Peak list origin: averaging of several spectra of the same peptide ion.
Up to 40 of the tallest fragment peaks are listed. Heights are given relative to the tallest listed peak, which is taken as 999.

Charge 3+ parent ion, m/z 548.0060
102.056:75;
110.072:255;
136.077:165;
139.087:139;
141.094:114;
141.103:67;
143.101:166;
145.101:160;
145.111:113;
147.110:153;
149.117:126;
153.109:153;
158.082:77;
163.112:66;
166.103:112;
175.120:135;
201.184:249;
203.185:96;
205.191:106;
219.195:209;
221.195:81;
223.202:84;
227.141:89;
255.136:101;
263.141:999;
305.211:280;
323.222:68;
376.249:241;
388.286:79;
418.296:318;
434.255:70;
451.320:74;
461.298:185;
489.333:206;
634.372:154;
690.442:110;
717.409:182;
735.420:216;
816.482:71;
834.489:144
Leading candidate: (itraq8)-LSETVIK(itraq8)PF
Match probability: 99%
Could also be: none
Modifications: an iTRAQ 8-plex tag on the N-terminus and an iTRAQ 8-plex tag on K7; Elemental formula: C63[13C]14H128N16[15N]2O20; Calculated monoisotopic mass: 1640.9963 Da; Intensity explained: 39%; Cleavages seen: 5 of 8; From protein: Valine--pyruvate aminotransferase (avtA, P09053); Location: 301-309; Organism: Escherichia coli
Fragment assignments:
y2: 263.141
b1: 418.296
b3: 634.372
b4: 735.420
b5: 834.489
b7^2+: 690.442
b4-H2O: 717.409
b5-H2O: 816.482
Imm-E: 102.056
cleaved tag: 305.211

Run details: The sample comes from Escherichia coli. Fragmentation type: HCD.